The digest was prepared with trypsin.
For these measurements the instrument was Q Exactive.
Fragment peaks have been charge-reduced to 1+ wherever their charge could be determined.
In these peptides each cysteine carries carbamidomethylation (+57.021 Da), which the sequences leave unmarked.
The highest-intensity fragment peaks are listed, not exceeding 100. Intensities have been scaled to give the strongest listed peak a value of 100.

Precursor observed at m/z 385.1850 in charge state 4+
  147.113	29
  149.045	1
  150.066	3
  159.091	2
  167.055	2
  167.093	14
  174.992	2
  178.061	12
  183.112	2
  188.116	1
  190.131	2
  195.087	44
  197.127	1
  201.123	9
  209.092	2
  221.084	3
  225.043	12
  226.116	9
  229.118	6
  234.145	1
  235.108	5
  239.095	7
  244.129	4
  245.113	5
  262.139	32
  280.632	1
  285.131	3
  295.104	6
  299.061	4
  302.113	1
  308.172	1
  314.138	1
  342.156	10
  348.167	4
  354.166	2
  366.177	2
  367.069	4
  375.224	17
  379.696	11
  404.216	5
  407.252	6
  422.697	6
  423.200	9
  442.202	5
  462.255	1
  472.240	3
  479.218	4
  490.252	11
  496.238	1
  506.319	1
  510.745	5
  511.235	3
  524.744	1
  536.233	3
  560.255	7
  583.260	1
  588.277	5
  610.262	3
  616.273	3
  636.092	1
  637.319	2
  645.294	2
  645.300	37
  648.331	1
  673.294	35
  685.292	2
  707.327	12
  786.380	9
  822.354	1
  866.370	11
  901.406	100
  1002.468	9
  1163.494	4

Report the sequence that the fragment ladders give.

With m/z 385.1850 and charge 4+, the precursor has a neutral mass of 1536.711 Da.

y ladder (C-terminus first), start = water + proton (19.018):
y1 147.113: +128.095 = K
y2 262.139: +115.026 = D
y3 375.224: +113.085 = L/I
y4 490.252: +115.028 = D
y5 637.319: +147.067 = F
Difference between MH+ and the last y ion: 900.40 = residues left unassigned

b ions read from the N-terminal end; the starting point is a proton (1.007):
b2 195.087: +194.080 = a gap (could be G + H, in either order)
b3 342.156: +147.069 = F
b4 479.218: +137.062 = H
b5 536.233: +57.015 = G
b6 673.294: +137.061 = H
b7 786.380: +113.086 = L/I
b8 901.406: +115.026 = D
b10 1163.494: +262.088 = a gap (could be D + F, or M + M, in either order)
Gap from the last b ion to MH+ - H2O: 356.21 = residues left unassigned

What the steps support is {194.080}FHGHLDFDLDK; they leave the rest open. L stands for leucine or isoleucine, which have the same mass.

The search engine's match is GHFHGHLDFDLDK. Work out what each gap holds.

194.080: GH, 194.080 by calculation
Total: 1536.711 Da calculated, 1536.711 Da from the precursor.

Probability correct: 0.99
Peak labels: 147.11 -> y1, 262.14 -> y2, 375.22 -> y3, 188.12 -> y3^2, 490.25 -> y4, 637.32 -> y5, 195.09 -> b2, 342.16 -> b3, 479.22 -> b4, 536.23 -> b5, 673.29 -> b6, 786.38 -> b7, 901.41 -> b8, 524.74 -> b9^2, 1163.49 -> b10, 244.13 -> y2-H2O, 245.11 -> y2-NH3, 472.24 -> y4-H2O, 442.20 -> b8-H2O^2, 167.09 -> a2, 645.30 -> a6, 201.12 -> internal LD-CO, 229.12 -> internal LD, 308.17 -> internal GHL, 366.18 -> internal HLD, 423.20 -> internal GHLD